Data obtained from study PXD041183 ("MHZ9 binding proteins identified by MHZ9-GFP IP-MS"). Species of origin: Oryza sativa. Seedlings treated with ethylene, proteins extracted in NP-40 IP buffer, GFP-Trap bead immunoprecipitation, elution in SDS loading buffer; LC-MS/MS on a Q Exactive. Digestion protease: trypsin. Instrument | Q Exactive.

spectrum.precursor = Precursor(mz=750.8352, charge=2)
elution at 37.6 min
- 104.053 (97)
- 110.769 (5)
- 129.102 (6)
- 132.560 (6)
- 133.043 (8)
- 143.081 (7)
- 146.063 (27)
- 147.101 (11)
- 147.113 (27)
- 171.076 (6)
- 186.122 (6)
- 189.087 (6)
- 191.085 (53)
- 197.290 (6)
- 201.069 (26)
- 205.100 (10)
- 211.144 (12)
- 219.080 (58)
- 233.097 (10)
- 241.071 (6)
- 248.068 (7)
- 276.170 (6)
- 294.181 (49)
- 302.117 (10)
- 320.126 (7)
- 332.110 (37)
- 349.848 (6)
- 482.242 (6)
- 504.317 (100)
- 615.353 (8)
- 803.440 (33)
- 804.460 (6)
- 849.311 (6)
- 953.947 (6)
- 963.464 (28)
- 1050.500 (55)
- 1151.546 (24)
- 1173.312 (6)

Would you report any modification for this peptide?
Yes. Modification entry: carbamidomethylation on C6.

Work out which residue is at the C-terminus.
Residue: lysine (K).

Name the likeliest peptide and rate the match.
1) MSMTSC(cam)GNQPLFK [0.99]

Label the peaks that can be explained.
{"y1 +K": 147.113, "y2 +F": 294.181, "y4 +PL": 504.317, "y7 +GNQ": 803.440, "y8 +C(cam)": 963.464, "y8++": 482.242, "y9 +S": 1050.500, "y10 +T": 1151.546, "b2 +MS": 219.080, "y1-H2O": 129.102, "y2-H2O": 276.170, "y5-NH3": 615.353, "b2-H2O": 201.069, "b3-H2O": 332.110, "a2": 191.085, "int(TS-H2O)": 171.076, "int(TS)": 189.087, "int(MT-CO)": 205.100, "int(PL)": 211.144, "int(MT)": 233.097, "int(SC(cam))": 248.068, "int(SMT-H2O)": 302.117, "int(SMT)": 320.126, "M immonium": 104.053, "C(cam) immonium": 133.043}

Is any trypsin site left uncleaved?
It has none.

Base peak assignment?
It is y4 at m/z 504.317: the last 4 residues (PLFK), charge 1+.

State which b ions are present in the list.
b2.

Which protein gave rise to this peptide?
Expansin-B4 (EXPB4, Q94LR4), residues 89 to 101 (shared; other genes: 1).